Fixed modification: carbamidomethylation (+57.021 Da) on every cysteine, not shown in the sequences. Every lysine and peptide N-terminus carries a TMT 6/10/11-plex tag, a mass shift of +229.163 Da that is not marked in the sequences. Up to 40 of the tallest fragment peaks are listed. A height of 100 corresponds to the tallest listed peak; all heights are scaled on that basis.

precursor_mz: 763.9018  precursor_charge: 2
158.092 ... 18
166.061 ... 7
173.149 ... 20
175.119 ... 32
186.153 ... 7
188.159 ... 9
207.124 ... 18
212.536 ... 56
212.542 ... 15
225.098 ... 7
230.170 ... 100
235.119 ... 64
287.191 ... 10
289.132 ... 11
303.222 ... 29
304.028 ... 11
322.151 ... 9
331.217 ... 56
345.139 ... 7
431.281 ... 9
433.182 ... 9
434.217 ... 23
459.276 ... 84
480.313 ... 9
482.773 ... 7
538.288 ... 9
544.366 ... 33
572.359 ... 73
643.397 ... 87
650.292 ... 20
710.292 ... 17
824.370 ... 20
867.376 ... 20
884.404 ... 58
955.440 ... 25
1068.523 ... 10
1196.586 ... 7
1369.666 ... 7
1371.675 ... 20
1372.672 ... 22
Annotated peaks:
m/z 175.119: y1 +R
m/z 434.217: y3 +QM
m/z 650.292: y5 +SE
m/z 884.404: y7 +PH
m/z 955.440: y8 +A
m/z 1068.523: y9 +L
m/z 1196.586: y10 +Q
m/z 331.217: b1 +T
m/z 459.276: b2 +Q
m/z 572.359: b3 +L
m/z 643.397: b4 +A
m/z 482.773: b7^2 +PHS
m/z 158.092: y1-NH3
m/z 289.132: y2-NH3
m/z 867.376: y7-NH3
m/z 538.288: b8-H2O^2
m/z 303.222: a1
m/z 431.281: a2
m/z 544.366: a3
m/z 207.124: internal PH-CO
m/z 225.098: internal HS
m/z 235.119: internal PH
m/z 322.151: internal PHS
m/z 345.139: internal SEQ
m/z 710.292: internal PHSEQM
m/z 230.170: tag ion
Ranking:
1. TQLAPHSEQMR | 0.99
Modifications: only the fixed ones
Molecular formula: C61[13C]4H108N19[15N]O20S
Calculated mass: 1525.7874 Da
Explained intensity: 79%
Taxon: Mus musculus
Order taken from the database: P5-H6, Q9-M10

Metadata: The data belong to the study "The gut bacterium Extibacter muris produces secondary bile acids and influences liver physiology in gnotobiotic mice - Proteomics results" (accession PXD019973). The sample analysed here came from Mus musculus. Experimental condition: material: liver. Digestion enzyme: trypsin. Instrument: Q Exactive HF.